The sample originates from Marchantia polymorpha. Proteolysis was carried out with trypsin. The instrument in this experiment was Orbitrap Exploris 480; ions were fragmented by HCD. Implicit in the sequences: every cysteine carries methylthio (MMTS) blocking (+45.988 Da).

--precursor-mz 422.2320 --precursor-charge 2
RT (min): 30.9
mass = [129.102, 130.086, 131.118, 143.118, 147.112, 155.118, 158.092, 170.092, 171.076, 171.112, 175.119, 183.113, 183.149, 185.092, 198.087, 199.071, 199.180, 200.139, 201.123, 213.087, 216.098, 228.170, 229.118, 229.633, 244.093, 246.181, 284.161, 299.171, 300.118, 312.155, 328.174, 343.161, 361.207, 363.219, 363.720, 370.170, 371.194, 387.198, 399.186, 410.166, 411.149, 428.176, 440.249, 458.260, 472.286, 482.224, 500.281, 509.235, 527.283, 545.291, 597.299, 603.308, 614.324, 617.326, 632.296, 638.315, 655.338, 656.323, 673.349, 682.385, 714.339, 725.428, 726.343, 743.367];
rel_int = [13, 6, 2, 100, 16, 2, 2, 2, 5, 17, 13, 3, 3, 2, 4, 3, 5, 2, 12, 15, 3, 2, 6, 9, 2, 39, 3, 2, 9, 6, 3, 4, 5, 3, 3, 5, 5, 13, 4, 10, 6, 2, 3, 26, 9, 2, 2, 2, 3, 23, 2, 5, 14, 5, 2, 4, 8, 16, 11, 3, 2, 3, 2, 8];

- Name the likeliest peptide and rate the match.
  GLQSPDVK
Match probability: 0.99

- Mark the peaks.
  y1-18 at 129.102, y1-17 at 130.086, a2 at 143.118, y1 at 147.112, b2 at 171.112, int. SP at 185.092, int. QS-18 at 198.087, int. PD at 213.087, int. QS at 216.098, y2-18 at 228.170, y4^2+ at 229.633, y2 at 246.181, b3 at 299.171, int. SPD at 300.118, int. PDV at 312.155, y6-18^2+ at 328.174, y3 at 361.207, int. SPDV at 399.186, int. QSPD at 428.176, y4-18 at 440.249, y4 at 458.260, y5-18 at 527.283, y5 at 545.291, y6-18 at 655.338, y6-17 at 656.323, y6 at 673.349